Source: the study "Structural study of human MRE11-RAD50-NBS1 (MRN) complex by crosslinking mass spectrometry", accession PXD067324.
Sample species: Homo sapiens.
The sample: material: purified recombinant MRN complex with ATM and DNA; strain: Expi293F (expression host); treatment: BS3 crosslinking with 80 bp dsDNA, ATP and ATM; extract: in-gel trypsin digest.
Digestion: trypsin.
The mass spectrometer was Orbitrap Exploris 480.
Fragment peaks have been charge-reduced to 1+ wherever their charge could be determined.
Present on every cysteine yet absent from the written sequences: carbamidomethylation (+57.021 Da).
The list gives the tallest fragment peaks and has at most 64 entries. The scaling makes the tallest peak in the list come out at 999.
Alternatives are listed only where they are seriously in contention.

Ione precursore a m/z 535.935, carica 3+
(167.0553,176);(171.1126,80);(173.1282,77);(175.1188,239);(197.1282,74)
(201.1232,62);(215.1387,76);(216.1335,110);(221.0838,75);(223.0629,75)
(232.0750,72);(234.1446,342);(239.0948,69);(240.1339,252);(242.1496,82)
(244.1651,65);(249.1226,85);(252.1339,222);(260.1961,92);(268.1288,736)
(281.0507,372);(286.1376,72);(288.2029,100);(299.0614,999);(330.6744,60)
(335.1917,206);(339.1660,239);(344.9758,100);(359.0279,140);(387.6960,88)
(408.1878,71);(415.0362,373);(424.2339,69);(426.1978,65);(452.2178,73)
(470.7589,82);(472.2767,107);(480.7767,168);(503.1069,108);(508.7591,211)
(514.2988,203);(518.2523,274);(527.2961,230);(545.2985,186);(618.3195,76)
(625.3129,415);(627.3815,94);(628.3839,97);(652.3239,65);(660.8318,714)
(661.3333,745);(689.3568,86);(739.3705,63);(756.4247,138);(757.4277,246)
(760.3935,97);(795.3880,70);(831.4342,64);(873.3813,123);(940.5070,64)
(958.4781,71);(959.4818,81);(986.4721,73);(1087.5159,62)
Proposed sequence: EK(fo)ACEIRDQITSK
ID confidence: 0.85
Competing matches: another sequence or form (prob. 0.15)
Mods: formylation on K2
Molecular formula: C65H112N20O25S
Calculated mass: 1604.7828 Da
Bond coverage: 7 of 12
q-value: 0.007
Protein match: DNA repair protein RAD50 (RAD50, Q92878)
Position in protein: 218-230
Neutral mass: 1604.783 Da
Residues the ladder does not order: E1-K2, R7-I10, S12-K13
Peaks accounted for: y2 (234.1446), y3 (335.1917), y7++ (424.2339), y8++ (480.7767), y9++ (545.2985), y10++ (625.3129), y11++ (660.8318), b2 (286.1376), y2-H2O (216.1335), y11-NH3++ (652.3239), b2-H2O (268.1288), b3-H2O (339.1660), y11++ isotope (661.3333)